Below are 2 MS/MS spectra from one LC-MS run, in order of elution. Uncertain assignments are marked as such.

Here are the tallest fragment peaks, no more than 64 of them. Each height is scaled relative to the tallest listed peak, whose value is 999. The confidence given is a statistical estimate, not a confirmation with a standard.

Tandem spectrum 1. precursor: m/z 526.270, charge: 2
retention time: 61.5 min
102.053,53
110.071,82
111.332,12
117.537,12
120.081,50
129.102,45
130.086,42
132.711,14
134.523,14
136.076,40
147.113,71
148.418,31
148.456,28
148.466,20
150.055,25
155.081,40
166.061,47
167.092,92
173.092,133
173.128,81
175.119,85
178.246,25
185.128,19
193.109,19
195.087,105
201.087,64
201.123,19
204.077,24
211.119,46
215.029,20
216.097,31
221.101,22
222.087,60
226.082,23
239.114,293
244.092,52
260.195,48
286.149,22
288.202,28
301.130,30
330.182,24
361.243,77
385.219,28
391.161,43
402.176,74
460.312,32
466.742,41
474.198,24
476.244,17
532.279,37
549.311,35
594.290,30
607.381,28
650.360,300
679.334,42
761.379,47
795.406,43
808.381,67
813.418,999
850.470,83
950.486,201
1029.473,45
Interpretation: THYTFNLR
Confidence: probable, 95%
Chemical formula: C48H70N14O13
Observed mass: 1050.525 Da
Interpreted peaks: imm(H) 110.071, imm(F) 120.081, imm(Y) 136.076, y1 175.119, a2 211.119, b2-H2O 221.101, b2 239.114, y2 288.202, internal-HY 301.130, y3-NH3 385.219, b3 402.176, y7-H2O²⁺ 466.742, y4 549.311, y5 650.360, y6-H2O 795.406, y6 813.418, y7 950.486

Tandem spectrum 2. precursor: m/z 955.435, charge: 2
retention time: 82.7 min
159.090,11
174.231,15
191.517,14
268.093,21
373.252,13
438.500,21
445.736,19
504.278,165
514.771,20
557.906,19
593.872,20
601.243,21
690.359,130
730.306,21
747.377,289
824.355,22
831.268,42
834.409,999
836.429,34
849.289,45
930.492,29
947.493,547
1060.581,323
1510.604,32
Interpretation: unidentified
Observed mass: 1908.855 Da

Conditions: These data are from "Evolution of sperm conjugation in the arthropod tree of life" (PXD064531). Conditions of this sample: organism: Lepyronia quadrangularis; material: spermatostyles (pooled from several males); extract: SDS-PAGE gel slice, in-gel tryptic digest; fraction: gel slice 1. The enzyme used for digestion was trypsin. Which instrument? Orbitrap Fusion Lumos.